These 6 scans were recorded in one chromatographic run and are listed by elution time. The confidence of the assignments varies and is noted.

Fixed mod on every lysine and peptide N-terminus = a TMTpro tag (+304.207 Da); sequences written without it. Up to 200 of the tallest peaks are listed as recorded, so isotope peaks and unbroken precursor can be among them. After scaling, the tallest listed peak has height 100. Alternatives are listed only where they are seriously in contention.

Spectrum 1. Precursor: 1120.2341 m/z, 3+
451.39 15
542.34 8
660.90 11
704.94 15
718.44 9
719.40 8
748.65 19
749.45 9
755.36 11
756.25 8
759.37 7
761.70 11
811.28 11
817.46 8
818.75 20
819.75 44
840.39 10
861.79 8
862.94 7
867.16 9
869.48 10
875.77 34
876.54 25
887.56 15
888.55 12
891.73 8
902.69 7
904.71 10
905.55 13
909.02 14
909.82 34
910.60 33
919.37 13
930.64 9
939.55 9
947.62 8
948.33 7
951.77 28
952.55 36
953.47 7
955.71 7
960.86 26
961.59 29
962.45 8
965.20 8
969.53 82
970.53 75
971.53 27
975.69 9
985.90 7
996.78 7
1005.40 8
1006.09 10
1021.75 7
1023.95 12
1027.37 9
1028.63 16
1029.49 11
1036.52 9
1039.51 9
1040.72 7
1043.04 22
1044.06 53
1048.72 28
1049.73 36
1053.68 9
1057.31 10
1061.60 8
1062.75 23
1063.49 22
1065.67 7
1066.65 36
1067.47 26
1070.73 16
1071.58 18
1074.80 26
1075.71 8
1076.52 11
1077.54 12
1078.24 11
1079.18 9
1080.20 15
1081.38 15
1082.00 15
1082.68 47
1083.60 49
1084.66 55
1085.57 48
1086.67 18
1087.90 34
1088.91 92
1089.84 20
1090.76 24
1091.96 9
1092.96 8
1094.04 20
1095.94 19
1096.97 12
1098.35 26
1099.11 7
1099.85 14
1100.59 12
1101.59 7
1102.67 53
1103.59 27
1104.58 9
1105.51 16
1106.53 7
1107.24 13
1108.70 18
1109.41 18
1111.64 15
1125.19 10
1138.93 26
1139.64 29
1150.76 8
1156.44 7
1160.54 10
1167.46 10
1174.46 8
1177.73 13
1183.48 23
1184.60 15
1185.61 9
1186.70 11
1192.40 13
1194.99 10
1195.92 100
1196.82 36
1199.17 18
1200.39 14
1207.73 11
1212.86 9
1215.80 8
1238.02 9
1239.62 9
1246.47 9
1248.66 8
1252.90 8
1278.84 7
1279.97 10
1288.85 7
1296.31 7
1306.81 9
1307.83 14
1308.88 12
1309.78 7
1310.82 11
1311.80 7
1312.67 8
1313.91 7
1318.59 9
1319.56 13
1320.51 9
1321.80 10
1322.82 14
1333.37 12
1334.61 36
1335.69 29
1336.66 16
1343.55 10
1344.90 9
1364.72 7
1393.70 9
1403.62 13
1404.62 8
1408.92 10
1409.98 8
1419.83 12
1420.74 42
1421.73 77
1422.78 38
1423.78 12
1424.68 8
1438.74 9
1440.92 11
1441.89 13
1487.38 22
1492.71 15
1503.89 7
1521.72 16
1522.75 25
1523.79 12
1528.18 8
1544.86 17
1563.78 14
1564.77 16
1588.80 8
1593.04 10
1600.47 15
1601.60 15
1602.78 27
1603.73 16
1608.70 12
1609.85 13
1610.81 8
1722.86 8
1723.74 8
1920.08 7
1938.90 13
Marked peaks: y5 = 542.34 | y10 = 1083.60 | y13 = 1421.73 | y14 = 1522.75 | y15 = 1609.85 | y16 = 1722.86 | y20++ = 1088.91 | y21+++ = 759.37 | y22++ = 1195.92 | y23++ = 1246.47 | b4 = 755.36 | b7 = 1084.66 | b11 = 1521.72 | b13++ = 875.77 | b17++ = 1082.00 | b18++ = 1138.93 | b22++ = 1344.90 | b25++ = 1487.38 | b27++ = 1593.04 | y10-H2O = 1065.67 | b11-H2O = 1503.89 | b15-H2O = 1920.08 | b6 or b15++ = 969.53 | b7-H2O or y10-NH3 = 1066.65 | b7 13C = 1085.57 | y13 13C = 1422.78 | y14 13C = 1523.79 | y15 13C = 1610.81 | y16 13C = 1723.74
Possible identities:
#1 ASEYITDVHSNDLSTPQILPSN[Deamidated]EGVNPR 30%
#2 ASEYITDVHSNDLSTPQILPSNEGVNPR via the M+1 peak 20%
#3 ASEYITDVHSNDLSTPQILPSNEGVN[Deamidated]PR 10%

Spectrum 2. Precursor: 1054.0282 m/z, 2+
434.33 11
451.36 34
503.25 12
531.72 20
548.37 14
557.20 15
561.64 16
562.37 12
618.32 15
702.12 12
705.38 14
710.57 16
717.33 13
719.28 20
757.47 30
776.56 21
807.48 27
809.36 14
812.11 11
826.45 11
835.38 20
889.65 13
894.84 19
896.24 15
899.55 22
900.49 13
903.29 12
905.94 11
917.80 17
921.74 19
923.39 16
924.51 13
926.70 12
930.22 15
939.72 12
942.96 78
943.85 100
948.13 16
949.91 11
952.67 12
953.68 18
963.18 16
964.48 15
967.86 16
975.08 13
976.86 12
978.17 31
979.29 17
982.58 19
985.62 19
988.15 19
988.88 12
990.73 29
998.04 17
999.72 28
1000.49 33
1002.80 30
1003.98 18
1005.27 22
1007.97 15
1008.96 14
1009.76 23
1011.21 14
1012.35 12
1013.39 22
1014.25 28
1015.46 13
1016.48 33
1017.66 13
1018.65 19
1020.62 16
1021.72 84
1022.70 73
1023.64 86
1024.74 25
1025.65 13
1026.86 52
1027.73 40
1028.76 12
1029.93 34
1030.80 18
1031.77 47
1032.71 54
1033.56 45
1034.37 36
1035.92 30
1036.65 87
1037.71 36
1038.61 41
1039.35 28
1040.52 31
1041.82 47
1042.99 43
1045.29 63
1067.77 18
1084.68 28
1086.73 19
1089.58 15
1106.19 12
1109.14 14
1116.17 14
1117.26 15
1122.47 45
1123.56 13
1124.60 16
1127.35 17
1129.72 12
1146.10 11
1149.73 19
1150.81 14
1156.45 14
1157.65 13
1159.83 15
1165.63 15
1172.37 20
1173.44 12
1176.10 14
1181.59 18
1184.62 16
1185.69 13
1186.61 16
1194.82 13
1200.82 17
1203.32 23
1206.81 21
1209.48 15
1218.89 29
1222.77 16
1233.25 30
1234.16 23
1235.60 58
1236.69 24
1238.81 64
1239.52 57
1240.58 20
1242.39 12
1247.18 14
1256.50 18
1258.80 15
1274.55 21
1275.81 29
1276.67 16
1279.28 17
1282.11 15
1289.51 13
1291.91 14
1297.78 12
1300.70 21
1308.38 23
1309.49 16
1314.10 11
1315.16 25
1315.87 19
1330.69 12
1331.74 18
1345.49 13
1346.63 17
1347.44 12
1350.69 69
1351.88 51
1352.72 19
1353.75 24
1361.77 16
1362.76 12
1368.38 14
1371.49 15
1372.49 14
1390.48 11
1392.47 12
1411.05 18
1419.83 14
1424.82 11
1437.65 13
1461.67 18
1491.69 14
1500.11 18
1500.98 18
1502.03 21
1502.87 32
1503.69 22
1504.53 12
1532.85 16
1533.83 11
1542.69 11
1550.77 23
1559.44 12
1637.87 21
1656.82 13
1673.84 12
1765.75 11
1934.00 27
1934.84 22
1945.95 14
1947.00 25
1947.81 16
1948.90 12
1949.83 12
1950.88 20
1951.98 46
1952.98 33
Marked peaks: y5 = 557.20 | y7 = 757.47 | y9 = 985.62 | y10 = 1084.68 | y12 = 1300.70 | y16 = 1673.84 | b1 = 434.33 | b2 = 548.37 | b5 = 807.48 | b7 = 1023.64 | b8 = 1122.47 | b9 = 1235.60 | b10 = 1350.69 | b11 = 1437.65 | b12 = 1550.77 | b13 = 1637.87 | b14 = 1765.75 | b16 = 1951.98 | b3-NH3 = 618.32 | b4-NH3 = 719.28 | b12-H2O = 1532.85 | b16-H2O = 1934.00 | precursor-H2O++ = 1045.29 | b7 13C = 1024.74 | b8 13C = 1123.56 | b9 13C = 1236.69 | b10 13C = 1351.88 | b12-H2O 13C = 1533.83 | b16-H2O 13C = 1934.84 | b16 13C = 1952.98
Possible identities:
#1 ENSTASEVLDSLSQSVH 99%
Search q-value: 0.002
Protein match: Ubiquitin carboxyl-terminal hydrolase 19 (USP19, O94966)

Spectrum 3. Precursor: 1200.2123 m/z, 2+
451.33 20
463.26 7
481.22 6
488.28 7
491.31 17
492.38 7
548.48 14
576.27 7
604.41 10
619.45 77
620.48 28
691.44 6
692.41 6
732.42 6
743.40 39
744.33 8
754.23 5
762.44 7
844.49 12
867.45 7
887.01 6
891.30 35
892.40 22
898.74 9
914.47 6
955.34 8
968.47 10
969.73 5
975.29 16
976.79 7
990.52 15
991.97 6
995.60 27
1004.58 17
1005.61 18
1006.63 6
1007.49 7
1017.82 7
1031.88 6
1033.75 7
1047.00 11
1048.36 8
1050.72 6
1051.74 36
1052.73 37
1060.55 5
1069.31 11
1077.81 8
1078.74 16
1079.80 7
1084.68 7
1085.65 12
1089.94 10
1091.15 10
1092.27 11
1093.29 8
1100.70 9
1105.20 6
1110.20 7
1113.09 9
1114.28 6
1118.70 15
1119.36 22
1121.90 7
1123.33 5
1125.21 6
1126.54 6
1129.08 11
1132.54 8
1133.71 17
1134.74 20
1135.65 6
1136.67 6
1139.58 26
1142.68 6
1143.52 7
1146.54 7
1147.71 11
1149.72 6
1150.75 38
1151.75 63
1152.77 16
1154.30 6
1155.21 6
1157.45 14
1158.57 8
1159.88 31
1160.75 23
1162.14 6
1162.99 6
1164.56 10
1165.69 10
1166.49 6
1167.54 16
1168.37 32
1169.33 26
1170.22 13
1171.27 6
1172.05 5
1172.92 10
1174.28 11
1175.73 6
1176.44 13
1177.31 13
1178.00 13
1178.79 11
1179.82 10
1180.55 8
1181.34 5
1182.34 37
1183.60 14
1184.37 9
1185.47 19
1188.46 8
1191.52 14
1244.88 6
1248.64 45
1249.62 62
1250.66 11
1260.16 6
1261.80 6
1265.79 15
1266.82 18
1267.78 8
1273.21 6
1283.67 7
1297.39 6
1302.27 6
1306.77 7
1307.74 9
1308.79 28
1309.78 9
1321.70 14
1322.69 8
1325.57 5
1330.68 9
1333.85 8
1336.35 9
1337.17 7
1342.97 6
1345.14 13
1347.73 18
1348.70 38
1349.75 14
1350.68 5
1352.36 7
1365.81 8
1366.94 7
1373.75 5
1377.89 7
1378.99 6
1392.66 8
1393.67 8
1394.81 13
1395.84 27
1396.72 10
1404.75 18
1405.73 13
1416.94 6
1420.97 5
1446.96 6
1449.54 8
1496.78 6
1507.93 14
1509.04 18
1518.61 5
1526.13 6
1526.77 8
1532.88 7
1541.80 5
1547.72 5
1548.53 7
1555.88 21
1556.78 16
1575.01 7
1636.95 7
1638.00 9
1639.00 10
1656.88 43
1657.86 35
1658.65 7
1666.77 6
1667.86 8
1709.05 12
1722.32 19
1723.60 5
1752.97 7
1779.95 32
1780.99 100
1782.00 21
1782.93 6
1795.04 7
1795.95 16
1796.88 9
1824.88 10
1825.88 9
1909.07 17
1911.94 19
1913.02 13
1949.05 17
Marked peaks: y1 = 451.33 | y3 = 619.45 | y4 = 1051.74 | y5 = 1150.75 | y6 = 1265.79 | y7 = 1394.81 | y8 = 1507.93 | y9 = 1636.95 | y11 = 1795.04 | b1 = 491.31 | b2 = 604.41 | b3 = 691.44 | b4 = 762.44 | b5 = 891.30 | b6 = 1004.58 | b8 = 1248.64 | b9 = 1347.73 | b10 = 1779.95 | y4-H2O = 1033.75 | y7-NH3 = 1377.89 | a1 = 463.26 | a2 = 576.27 | y5-NH3 or b7 = 1133.71 | b1 13C = 492.38 | y3 13C = 620.48 | b5 13C = 892.40 | y7-NH3 13C = 1378.99
Possible identities:
#1 WLSAEIEDVKPAK via the M+1 peak 99%
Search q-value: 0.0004
Protein match: NADH dehydrogenase [ubiquinone] 1 alpha subcomplex subunit 9, mitochondrial (NDUFA9, Q16795)

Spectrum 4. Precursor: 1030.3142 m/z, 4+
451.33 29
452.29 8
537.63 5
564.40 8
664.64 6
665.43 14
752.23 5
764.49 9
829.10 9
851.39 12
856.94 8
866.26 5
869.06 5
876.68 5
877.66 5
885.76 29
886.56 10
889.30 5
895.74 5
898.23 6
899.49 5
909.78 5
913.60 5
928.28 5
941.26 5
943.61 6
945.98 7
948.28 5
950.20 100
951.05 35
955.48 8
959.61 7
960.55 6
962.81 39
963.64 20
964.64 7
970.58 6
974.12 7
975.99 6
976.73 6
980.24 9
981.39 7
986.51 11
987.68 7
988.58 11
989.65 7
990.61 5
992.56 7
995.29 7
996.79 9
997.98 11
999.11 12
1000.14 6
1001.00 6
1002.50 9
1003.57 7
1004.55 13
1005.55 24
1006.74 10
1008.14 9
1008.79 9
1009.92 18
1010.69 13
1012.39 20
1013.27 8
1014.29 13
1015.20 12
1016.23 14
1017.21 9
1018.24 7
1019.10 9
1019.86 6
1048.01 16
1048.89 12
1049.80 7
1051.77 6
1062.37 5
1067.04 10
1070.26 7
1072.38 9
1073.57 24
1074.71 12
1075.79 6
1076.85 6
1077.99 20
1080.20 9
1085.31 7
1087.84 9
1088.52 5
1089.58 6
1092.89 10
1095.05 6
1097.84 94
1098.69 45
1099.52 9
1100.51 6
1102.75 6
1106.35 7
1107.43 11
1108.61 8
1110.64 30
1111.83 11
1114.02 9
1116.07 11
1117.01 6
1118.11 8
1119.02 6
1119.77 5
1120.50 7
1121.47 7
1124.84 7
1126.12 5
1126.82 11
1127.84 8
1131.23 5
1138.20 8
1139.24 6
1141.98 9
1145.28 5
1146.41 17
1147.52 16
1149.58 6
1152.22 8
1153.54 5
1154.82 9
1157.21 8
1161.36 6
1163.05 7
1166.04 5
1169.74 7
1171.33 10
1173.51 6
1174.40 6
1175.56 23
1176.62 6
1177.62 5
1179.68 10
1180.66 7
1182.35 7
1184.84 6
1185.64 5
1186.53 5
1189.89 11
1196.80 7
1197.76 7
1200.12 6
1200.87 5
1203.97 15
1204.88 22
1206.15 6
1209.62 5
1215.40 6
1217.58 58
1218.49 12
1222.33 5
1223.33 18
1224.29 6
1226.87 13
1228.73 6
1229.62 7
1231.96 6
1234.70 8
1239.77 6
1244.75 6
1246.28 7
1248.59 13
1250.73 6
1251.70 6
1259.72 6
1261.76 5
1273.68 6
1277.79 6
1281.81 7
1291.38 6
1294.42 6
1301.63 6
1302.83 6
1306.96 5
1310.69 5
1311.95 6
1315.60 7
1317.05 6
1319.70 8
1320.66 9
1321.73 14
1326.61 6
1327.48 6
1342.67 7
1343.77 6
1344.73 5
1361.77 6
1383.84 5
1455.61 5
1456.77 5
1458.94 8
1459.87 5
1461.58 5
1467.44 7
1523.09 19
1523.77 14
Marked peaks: y1 = 451.33 | y2 = 564.40 | y3 = 665.43 | y4 = 764.49 | y7 = 1073.57 | y15++ = 962.81 | b9 = 1175.56 | b14++ = 829.10 | b16++ = 950.20 | b18++ = 1048.01 | b19++ = 1097.84 | b20++ = 1146.41 | b26++ = 1458.94 | b27++ = 1523.09 | y1 13C = 452.29 | y7 13C = 1074.71 | b9 13C = 1176.62
Possible identities:
#1 AQVTGDVEASHDAALEPVVPDPQGDLQPVLVTLK via the M+1 peak 70%
#2 AQVTGDVEASHDAALEPVVPDPQGDLQ[Deamidated]PVLVTLK 20%
#3 AQVTGDVEASHDAALEPVVPDPQ[Deamidated]GDLQPVLVTLK 10%
Protein match: Pericentrin (PCNT, O95613)

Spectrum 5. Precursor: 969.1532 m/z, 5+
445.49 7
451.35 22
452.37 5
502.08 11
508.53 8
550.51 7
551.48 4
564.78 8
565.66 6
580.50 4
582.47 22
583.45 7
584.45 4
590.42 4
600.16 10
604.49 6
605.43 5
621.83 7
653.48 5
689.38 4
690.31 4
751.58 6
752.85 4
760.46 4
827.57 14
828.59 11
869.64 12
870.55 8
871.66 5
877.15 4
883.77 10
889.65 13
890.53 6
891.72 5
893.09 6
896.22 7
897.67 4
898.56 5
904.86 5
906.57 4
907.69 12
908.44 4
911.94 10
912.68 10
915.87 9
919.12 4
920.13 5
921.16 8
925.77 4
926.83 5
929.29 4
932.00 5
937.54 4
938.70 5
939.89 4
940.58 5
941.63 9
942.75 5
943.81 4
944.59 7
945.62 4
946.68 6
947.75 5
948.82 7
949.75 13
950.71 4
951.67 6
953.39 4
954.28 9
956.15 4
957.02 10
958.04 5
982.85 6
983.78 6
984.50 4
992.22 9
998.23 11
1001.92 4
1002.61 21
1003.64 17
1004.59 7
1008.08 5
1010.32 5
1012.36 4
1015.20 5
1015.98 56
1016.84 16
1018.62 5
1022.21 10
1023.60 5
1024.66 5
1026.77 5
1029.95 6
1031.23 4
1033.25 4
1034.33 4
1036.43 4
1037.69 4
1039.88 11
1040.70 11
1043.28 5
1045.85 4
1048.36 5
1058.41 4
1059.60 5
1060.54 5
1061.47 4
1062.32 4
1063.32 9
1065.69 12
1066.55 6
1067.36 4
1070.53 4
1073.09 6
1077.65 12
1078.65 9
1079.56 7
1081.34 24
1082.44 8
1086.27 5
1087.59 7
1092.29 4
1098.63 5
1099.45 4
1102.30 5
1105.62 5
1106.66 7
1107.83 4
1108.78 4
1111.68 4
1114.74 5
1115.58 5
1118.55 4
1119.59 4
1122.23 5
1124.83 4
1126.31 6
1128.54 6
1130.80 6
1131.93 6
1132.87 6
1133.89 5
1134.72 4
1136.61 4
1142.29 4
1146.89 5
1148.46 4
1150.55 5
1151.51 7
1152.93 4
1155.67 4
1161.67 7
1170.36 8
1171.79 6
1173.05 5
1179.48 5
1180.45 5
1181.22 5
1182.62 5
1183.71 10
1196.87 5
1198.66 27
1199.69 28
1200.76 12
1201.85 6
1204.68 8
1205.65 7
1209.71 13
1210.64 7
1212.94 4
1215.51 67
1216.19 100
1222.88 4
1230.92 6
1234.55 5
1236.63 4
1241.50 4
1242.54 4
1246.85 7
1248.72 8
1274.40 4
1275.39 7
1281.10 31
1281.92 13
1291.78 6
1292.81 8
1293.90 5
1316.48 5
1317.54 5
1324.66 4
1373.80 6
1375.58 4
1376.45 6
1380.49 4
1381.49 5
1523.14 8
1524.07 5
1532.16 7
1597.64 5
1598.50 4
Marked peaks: y1 = 451.35 | y2 = 582.47 | y3 = 653.48 | y29+++ = 1215.51 | b3 = 590.42 | b4 = 689.38 | b5 = 760.46 | b6 = 889.65 | b7 = 1002.61 | b9 = 1198.66 | y7-H2O = 1077.65 | y1 13C = 452.37 | y2 13C = 583.45 | b6 13C = 890.53 | b7 13C = 1003.64 | y7-H2O 13C = 1078.65
Possible identities:
#1 AVDVAELPVPPGFPPIQGLEATKPTQQSLVGVLETAMK via the M+1 peak 50%

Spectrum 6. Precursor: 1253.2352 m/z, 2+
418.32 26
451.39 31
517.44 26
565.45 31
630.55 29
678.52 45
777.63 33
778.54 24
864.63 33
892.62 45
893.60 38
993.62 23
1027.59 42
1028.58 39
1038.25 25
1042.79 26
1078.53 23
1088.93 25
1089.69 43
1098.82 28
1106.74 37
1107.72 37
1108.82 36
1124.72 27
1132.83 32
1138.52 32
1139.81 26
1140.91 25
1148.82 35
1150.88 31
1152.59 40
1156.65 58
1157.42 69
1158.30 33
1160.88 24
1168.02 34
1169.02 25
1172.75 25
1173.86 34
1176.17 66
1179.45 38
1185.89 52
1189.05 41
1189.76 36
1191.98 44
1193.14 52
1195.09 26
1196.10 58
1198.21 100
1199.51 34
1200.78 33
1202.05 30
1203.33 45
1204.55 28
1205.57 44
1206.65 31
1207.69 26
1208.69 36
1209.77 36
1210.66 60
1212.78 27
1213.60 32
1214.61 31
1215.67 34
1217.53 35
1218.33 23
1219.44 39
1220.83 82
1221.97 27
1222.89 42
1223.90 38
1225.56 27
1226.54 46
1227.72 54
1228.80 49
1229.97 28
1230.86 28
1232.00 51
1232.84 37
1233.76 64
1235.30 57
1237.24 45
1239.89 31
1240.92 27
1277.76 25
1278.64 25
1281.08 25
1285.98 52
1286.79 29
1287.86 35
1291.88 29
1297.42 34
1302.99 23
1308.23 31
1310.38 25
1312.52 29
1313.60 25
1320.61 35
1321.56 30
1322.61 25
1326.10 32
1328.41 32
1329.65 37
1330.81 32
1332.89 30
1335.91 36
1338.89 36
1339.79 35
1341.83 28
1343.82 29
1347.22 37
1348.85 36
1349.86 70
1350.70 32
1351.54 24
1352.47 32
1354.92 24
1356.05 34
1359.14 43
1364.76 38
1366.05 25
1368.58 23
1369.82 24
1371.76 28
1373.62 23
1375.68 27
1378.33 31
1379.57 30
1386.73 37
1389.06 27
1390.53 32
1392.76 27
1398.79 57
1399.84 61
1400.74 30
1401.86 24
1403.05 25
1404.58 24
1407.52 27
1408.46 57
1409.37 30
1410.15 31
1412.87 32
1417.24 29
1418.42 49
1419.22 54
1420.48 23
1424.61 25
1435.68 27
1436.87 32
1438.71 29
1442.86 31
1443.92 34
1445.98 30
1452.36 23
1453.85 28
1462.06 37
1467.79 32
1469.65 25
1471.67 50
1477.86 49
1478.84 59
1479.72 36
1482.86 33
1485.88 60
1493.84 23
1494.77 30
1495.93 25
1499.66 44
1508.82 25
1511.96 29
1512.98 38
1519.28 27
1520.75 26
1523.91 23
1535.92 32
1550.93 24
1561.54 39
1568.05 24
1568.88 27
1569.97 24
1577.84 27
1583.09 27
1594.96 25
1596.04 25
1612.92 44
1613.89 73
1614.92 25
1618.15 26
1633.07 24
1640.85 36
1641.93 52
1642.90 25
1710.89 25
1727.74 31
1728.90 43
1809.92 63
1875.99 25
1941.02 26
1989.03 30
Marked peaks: y1 = 451.39 | y2 = 565.45 | y3 = 678.52 | y5 = 864.63 | y6 = 1027.59 | y7 = 1156.65 | y9 = 1398.79 | y10 = 1511.96 | y11 = 1612.92 | b1 = 418.32 | b2 = 517.44 | b3 = 630.55 | b5 = 892.62 | b6 = 993.62 | b7 = 1106.74 | b9 = 1348.85 | b10 = 1477.86 | b11 = 1640.85 | y10-H2O = 1493.84 | y4 or b4 = 777.63 | y12 or b12 = 1727.74 | y9 13C = 1399.84
Possible identities:
#1 IVLFDTLLEEYSVLNK via the M+1 peak 80%

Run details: The sample was prepared from Homo sapiens. Trypsin digestion with RapiGest, TMTpro 16plex labelling, C18 SPE, Accucore150 column 180 min gradient, Orbitrap Fusion Lumos, MS3 TMT with real-time search. Conditions of this sample: strain: HEK293T; material: cultured cells; extract: AHA-labelled newly synthesized proteins, streptavidin enrichment. The protease here was trypsin. Instrument and fragmentation method: Orbitrap Fusion Lumos, CID. Fragment tolerance: 0.5 m/z.